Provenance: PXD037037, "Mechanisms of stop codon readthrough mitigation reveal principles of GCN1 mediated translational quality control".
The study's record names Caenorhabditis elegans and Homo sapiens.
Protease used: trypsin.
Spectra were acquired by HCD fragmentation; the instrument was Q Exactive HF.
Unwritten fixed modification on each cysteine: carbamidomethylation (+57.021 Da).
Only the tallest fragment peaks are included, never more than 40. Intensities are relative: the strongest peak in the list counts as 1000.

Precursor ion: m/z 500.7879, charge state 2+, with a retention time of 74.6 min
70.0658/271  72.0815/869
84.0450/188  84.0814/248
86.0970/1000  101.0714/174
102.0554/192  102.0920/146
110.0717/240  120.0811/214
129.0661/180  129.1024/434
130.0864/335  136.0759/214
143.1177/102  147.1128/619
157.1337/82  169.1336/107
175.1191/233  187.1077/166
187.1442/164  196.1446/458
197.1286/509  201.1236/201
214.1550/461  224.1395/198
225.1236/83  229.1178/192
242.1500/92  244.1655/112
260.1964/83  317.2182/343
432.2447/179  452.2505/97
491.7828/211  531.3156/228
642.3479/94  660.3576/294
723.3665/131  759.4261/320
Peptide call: QIVEVDGIK
How sure: secure, 99%
Mods: none; Molecular formula: C44H77N11O15; Error: +1.2 ppm; Explained intensity: 69%; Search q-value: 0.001; Organism: Caenorhabditis elegans
Peak labels:
70.0658/271(?)  72.0815/869(V immonium)
84.0450/188(E-H2O immonium)  84.0814/248(K-NH3 immonium)
86.0970/1000(L/I immonium)  101.0714/174(a1)
102.0554/192(E immonium)  102.0920/146(?)
110.0717/240(?)  120.0811/214(?)
129.0661/180(?)  129.1024/434(y1-H2O)
130.0864/335(y1-NH3)  136.0759/214(?)
143.1177/102(?)  147.1128/619(y1)
157.1337/82(?)  169.1336/107(?)
175.1191/233(?)  187.1077/166(?)
187.1442/164(?)  196.1446/458(?)
197.1286/509(?)  201.1236/201(int. VE-CO)
214.1550/461(a2)  224.1395/198(b2-H2O)
225.1236/83(b2-NH3)  229.1178/192(int. VE)
242.1500/92(b2)  244.1655/112(?)
260.1964/83(y2)  317.2182/343(y3)
432.2447/179(y4)  452.2505/97(b4-H2O)
491.7828/211(precursor-H2O++)  531.3156/228(y5)
642.3479/94(y6-H2O)  660.3576/294(y6)
723.3665/131(b7-H2O)  759.4261/320(y7)